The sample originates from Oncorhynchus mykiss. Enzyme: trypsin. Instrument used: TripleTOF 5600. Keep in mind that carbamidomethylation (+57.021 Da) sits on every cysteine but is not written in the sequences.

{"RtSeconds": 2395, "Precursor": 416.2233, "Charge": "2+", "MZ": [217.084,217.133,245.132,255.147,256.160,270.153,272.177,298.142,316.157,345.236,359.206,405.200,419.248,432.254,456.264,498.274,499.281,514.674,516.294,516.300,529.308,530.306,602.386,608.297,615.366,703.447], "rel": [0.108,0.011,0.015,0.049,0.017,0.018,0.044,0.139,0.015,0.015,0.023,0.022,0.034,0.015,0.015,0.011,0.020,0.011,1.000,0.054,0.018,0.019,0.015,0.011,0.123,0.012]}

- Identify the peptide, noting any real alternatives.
  DTVPFPR [0.95]

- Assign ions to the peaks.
  217.084: b2; 245.132: internal PF; 255.147: y2-NH3; 272.177: y2; 298.142: b3-H2O; 316.157: b3; 419.248: y3; 499.281: y4-NH3; 516.294: y4; 615.366: y5

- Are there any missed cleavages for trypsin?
  Missed cleavages: none.

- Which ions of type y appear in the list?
  y2, y3, y4 and y5.

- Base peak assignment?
  Peak m/z 516.294 -> y4: the last 4 residues (PFPR), charge 1+.

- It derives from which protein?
  Serum deprivation-response protein (LOC110495627, A0A8C7P6G2), residues 187 to 193 (not unique: other genes encoding it, 1).